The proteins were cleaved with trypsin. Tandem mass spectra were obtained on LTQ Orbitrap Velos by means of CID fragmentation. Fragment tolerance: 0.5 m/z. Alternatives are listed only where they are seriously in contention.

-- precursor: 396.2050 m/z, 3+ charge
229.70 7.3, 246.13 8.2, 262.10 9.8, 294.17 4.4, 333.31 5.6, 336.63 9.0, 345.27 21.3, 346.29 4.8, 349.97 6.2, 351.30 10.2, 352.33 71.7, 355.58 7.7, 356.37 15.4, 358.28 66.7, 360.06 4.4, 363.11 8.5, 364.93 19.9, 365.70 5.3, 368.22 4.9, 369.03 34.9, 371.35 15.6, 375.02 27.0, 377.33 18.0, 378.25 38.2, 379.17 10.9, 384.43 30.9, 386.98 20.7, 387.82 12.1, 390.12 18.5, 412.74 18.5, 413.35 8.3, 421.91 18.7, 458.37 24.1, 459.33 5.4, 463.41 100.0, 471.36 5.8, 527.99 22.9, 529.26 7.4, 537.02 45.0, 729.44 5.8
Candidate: GGM(ox)TSHAALVAR, 99%
Mods: oxidation on M3; Molecular formula: C48H83N17O16S; Monoisotopic mass: 1185.5924 Da; Mass error: +0.6 ppm; Matched intensity: 57%; Bond coverage: 10 of 11; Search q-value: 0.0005; Neutral mass: 1185.593 Da
Interpreted peaks:
- y4++, 229.70
- y2, 246.13
- b3, 262.10
- b6++, 294.17
- y3, 345.27
- b8-H2O++, 356.37
- y10+++, 358.28
- b4, 363.11
- y7++, 369.03
- y11+++, 377.33
- y8++ or b9-H2O++, 412.74
- b9++, 421.91
- y4, 458.37
- y4 isotope, 459.33
- y9++, 463.41
- b10++, 471.36
- y10-H2O++, 527.99
- y5, 529.26
- y10++, 537.02
- b8, 729.44